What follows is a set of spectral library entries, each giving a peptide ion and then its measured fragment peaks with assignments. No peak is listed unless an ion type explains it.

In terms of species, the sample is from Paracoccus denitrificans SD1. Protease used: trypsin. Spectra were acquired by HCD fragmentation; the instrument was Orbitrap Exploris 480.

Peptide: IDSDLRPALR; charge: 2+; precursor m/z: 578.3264
86.0970 48 immonium L/I
112.0873 4 immonium R-NH3
175.1189 45 y1
201.1228 10 a2
229.1183 11 b2
363.2424 100 y6++
456.2932 18 y4
464.2720 69 y8++
521.7871 4 y9++
569.3217 6 precursor-H2O++
569.8203 6 precursor-H2O++ iso1
910.5131 8 y8-NH3
981.5333 9 b9
1025.5461 8 y9-NH3
Assignment confidence: very high

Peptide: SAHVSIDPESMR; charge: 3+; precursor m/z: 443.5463
104.0534 14 immonium M
110.0715 71 immonium H
175.1191 30 y1
199.1078 16 internal PE-CO
227.1027 14 internal PE
237.1344 11 internal HV
278.1242 10 b3-H2O
296.1353 51 b3
301.1427 15 y5-H2O++
306.1589 12 y2
310.1467 100 y5++
393.1910 72 y3
395.2029 39 b4
464.2250 23 b5-H2O
482.2359 38 b5
504.2207 13 y4-H2O
522.2341 57 y4
577.3116 26 b6-H2O
619.2856 99 y5
710.3463 26 b7
Assignment confidence: very high